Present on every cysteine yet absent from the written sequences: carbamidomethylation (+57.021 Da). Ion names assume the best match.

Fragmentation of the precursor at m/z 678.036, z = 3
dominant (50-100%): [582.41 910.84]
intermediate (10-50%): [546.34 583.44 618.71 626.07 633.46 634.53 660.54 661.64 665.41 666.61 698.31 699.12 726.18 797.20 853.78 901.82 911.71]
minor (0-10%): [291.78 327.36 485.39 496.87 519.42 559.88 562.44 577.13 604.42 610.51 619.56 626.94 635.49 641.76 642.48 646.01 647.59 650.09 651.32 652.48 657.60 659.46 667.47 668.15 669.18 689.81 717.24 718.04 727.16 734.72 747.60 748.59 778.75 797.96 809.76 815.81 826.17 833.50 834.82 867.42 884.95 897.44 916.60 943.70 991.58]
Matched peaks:
mz,ion
485.39,y5
582.41,y6 +P
897.44,y9 +DVT
797.20,y15(2+)
853.78,y16(2+) +I
910.84,y17(2+) +N
626.07,b11(2+)
726.18,b13(2+) +VT
943.70,b18(2+)
665.41,y7-18
717.24,y14(2+) or b13-18(2+)
583.44,y6+i
Best match: VINICAHVLDDVTPGPAIK
Est. probability: 99%
Competing matches: none close
Modified residues: only the fixed ones
Formula: C90H150N24O27S
Calculated mass: 2031.0823 Da
Backbone bonds with an ion: 8 of 18
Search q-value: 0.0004
Order not fixed by the main ion series: V1-I2, C5-D10, V12-T13, G15-I18

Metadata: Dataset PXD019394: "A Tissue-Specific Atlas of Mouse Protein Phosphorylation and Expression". Origin (species): Mus musculus. Tissue protein extracts separated by SDS-PAGE (65 µg), gel slices digested in-gel with trypsin; phosphopeptides enriched by SCX fractionation and IMAC; LC-MS/MS on LTQ-Velos-Orbitrap. Sample conditions: run type: fraction series; material: brain; extract: whole proteome, in-gel tryptic digest; fraction: 2. The proteins had been digested by trypsin. Fragmentation method: CID. Expect fragment mass errors of up to 0.5 m/z.